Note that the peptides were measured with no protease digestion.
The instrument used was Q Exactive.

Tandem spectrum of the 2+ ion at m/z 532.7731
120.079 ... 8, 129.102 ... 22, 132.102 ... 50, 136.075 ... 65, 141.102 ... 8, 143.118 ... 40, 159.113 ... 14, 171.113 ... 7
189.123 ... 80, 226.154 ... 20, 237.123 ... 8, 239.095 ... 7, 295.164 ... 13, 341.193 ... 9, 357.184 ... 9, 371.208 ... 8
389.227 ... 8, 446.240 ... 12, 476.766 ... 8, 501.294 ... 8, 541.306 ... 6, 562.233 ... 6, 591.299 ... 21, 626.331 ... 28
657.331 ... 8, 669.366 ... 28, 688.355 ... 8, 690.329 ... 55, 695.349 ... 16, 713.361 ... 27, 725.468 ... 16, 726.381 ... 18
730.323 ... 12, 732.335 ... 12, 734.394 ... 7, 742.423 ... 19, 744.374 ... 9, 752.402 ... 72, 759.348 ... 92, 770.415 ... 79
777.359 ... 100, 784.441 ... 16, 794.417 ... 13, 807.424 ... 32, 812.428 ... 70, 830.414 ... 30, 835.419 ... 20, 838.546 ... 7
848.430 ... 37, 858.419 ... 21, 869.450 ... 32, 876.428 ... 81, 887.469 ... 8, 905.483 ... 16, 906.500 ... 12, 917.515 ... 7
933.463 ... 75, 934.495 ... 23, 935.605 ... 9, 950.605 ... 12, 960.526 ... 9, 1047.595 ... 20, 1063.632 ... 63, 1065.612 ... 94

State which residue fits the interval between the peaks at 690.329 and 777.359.
Measured gap 87.030 versus residue mass 87.032: a match to serine (S).

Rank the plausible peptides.
1. KPYGPM(ox)SVGL | probable, 90%

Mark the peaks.
* 132.10 = y1
* 136.08 = immonium Y
* 171.11 = y2-H2O
* 189.12 = y2
* 226.15 = b2
* 371.21 = b3-H2O
* 446.24 = b4
* 562.23 = int. PYGPM(ox)
* 626.33 = b6-CH4SO
* 690.33 = b6
* 713.36 = b7-CH4SO
* 759.35 = b7-H2O
* 777.36 = b7
* 812.43 = b8-CH4SO
* 848.43 = a8
* 858.42 = b8-H2O
* 869.45 = b9-CH4SO
* 876.43 = b8

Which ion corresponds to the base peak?
m/z 777.359: b7, the first 7 residues (KPYGPMS), charge 1+.

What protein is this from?
Neutral alpha-glucosidase AB (GANAB, Q14697), residues 237 to 246.

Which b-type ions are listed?
b2, b4, b6, b7 and b8.

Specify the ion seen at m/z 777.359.
The annotation at m/z 777.359 is b7, which stands for the first 7 residues (KPYGPMS), charge 1+.